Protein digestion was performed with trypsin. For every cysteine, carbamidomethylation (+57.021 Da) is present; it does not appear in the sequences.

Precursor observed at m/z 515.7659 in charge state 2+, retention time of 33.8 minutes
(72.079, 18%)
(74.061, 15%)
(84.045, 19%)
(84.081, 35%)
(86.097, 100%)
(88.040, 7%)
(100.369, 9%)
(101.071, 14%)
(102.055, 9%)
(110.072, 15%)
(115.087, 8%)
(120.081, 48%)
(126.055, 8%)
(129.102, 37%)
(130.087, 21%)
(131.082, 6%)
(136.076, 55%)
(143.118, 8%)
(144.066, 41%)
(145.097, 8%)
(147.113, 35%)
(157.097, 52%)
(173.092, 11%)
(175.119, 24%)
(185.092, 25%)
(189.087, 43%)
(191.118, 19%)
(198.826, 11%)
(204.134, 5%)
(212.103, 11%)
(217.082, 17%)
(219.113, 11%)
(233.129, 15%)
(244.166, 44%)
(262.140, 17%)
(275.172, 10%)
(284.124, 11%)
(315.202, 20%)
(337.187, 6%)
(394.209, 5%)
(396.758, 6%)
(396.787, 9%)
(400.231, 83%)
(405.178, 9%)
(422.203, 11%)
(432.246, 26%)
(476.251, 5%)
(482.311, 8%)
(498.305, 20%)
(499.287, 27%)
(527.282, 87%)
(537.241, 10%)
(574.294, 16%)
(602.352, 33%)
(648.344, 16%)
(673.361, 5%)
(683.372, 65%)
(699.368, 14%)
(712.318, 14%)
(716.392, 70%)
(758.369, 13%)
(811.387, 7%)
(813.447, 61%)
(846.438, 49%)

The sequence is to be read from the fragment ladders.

With m/z 515.7659 and charge 2+, the precursor has a neutral mass of 1029.517 Da.

y ladder, starting at 19.018 for water plus a proton, read from the C-terminus:
y1 147.113: +128.095 = K
y2 244.166: +97.053 = P
y3 315.202: +71.036 = A
y5 527.282: +212.080 = maybe D + P; order not shown
y 683.372: +156.090 = maybe R, or G + V; order not shown
y 846.438: +163.066 = Y
Between the last y ion and the whole peptide (MH+): 184.09 = maybe P + S; order not shown

b ladder as read from the N-terminus, with a proton (1.007) as the base:
b2 185.092: +184.085 = maybe P + S; order not shown
b4 405.178: +220.086 = maybe G + Y; order not shown

From b 405.178, y 683.372 and the neutral mass: 57.02 = G
From b 405.178, y 527.282 and the neutral mass: 99.07 = V

Combined: (184.085 Da)YGV(212.080 Da)APK. These steps give only the mass of each gap.

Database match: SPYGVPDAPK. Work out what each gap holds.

SP weighs 184.085, for the gap of 184.085.
PD weighs 212.080, for the gap of 212.080.
The whole peptide comes to 1029.513 Da, against 1029.517 measured.

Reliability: 0.99
Explained peaks: imm(V) at 72.079; imm(K-NH3) at 84.081; imm(D) at 88.040; y1-H2O at 129.102; y1-NH3 at 130.087; imm(Y) at 136.076; y1 at 147.113; a2 at 157.097; b2 at 185.092; y2 at 244.166; internal PDA at 284.124; y3 at 315.202; b4 at 405.178; y5 at 527.282; y7 at 683.372; y8 at 846.438